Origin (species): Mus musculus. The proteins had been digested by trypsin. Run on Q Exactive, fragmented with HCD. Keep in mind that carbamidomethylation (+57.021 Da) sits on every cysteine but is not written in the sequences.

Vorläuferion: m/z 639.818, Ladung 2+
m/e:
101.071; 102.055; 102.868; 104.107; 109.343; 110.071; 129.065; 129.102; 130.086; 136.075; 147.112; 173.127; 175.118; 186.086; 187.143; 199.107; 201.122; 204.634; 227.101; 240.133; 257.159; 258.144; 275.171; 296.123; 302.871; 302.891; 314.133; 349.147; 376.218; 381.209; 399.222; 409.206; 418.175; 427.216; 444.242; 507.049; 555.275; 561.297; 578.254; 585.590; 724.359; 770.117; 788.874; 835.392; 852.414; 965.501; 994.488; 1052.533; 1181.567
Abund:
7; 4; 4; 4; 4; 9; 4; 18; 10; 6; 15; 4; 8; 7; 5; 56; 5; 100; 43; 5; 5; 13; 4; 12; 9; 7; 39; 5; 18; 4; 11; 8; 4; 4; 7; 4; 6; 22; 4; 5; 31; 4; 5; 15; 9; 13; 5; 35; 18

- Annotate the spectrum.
  101.071 -> imm. Q, 102.055 -> imm. E, 129.102 -> y1-H2O, 130.086 -> y1-NH3, 136.075 -> imm. Y, 147.112 -> y1, 173.127 -> int(SL-CO), 186.086 -> int(GQ), 199.107 -> a2, 201.122 -> int(SL), 227.101 -> b2, 257.159 -> y2-H2O, 258.144 -> y2-NH3, 275.171 -> y2, 296.123 -> b3-H2O, 314.133 -> b3, 349.147 -> int(QYG), 376.218 -> y3, 399.222 -> a4, 409.206 -> b4-H2O, 427.216 -> b4, 555.275 -> b5, 561.297 -> y5, 724.359 -> y6, 835.392 -> y7-NH3, 852.414 -> y7, 965.501 -> y8, 1052.533 -> y9, 1181.567 -> y10

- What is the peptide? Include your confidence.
  PESLQYGQTQK (very strong)

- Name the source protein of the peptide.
  2-oxoisovalerate dehydrogenase subunit beta, mitochondrial (Bckdhb, Q6P3A8), residues 58 to 68.

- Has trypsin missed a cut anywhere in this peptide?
  It has none.

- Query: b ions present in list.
  b2, b3, b4 and b5.

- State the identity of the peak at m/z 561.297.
  It is y5 at m/z 561.297: the last 5 residues (GQTQK), charge 1+.